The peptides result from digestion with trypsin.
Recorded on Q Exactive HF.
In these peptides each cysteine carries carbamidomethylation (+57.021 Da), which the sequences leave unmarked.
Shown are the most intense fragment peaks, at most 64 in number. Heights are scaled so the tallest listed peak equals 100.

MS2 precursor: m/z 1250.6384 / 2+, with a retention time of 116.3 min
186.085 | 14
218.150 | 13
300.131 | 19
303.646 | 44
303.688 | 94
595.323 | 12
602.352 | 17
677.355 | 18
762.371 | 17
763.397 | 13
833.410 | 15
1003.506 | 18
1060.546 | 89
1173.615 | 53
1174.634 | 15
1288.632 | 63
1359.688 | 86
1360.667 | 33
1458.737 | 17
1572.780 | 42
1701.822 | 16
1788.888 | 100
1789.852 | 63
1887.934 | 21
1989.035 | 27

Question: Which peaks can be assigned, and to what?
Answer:
  218.150 y2 +AK
  602.352 y6
  762.371 y7 +C
  833.410 y8 +A
  1003.506 y10 +GL
  1060.546 y11 +G
  1173.615 y12 +L
  1288.632 y13 +D
  1359.688 y14 +A
  1458.737 y15 +V
  1572.780 y16 +N
  1701.822 y17 +E
  1788.888 y18 +S
  1887.934 y19 +V
  1989.035 y20 +T
  595.323 b6-H2O
  186.085 internal GQ

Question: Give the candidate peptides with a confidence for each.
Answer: VNGQLTVSENVADLGGLACALEAAK
How sure: confident
Other contenders: none close

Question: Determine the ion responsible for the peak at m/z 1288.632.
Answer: The ion y13 accounts for m/z 1288.632: the last 13 residues (DLGGLACALEAAK), charge 1+.

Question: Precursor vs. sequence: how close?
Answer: The error is -0.7 ppm, given a calculated m/z of 1250.6392.

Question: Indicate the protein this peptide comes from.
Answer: Endopeptidase (IGS65_006990, A0AAX1K123), residues 531 to 555; it is shared, with other genes numbering 1.